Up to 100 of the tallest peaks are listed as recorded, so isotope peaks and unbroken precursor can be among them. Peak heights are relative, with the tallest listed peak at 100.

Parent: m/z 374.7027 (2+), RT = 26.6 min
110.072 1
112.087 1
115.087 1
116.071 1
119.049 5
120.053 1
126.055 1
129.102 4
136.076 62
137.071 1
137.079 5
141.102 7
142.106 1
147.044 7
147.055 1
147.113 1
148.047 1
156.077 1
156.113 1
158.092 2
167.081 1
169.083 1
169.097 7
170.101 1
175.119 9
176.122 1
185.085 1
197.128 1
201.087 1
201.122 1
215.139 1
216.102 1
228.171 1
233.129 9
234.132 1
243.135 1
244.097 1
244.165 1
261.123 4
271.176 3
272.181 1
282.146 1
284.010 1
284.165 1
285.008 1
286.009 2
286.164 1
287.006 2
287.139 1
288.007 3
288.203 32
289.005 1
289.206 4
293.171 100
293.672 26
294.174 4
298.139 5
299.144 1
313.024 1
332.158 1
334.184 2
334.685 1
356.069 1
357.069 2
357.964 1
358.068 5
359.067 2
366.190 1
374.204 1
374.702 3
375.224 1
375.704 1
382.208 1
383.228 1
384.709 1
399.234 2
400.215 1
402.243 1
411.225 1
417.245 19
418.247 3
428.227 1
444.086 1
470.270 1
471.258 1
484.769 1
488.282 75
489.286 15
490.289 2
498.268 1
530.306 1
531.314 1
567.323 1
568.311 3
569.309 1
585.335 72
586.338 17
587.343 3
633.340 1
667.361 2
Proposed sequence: YPAEIR (secure)
Modifications: none
Calculated monoisotopic mass: 747.3915 Da
Mass error: -0.9 ppm
Protein: 5'-nucleotidase domain-containing protein 3 (NT5DC3, Q86UY8)
Taxon: Homo sapiens
Residues whose order the peaks leave open: none
Ions assigned:
imm. R-NH3 112.09
imm. Y 136.08
imm. Y isotope 137.08
int(PA-CO) 141.10
int(PA-CO) isotope 142.11
y1-NH3 158.09
int(PA) 169.10
int(PA) isotope 170.10
y1 175.12
y1 isotope 176.12
int(AE) 201.09
int(EI-CO) 215.14
a2 233.13
a2 isotope 234.13
int(EI) 243.14
b2 261.12
y2-NH3 271.18
y2-NH3 isotope 272.18
y5-H2O++ 284.17
y2 288.20
y2 isotope 289.21
y5++ 293.17
y5++ isotope 293.67
y5++ 2nd isotope 294.17
int(PAE) 298.14
int(PAE) isotope 299.14
b3 332.16
p-NH3++ 366.19
p++ 374.70
y3-H2O 399.23
y3-NH3 400.22
int(PAEI) 411.23
y3 417.25
y3 isotope 418.25
y4-H2O 470.27
y4-NH3 471.26
y4 488.28
y4 isotope 489.29
y4 2nd isotope 490.29
y5-H2O 567.32
y5-NH3 568.31
y5-NH3 isotope 569.31
y5 585.34
y5 isotope 586.34
y5 2nd isotope 587.34

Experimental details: The sample material stems from Homo sapiens. Protease: trypsin. Fragmentation technique: HCD.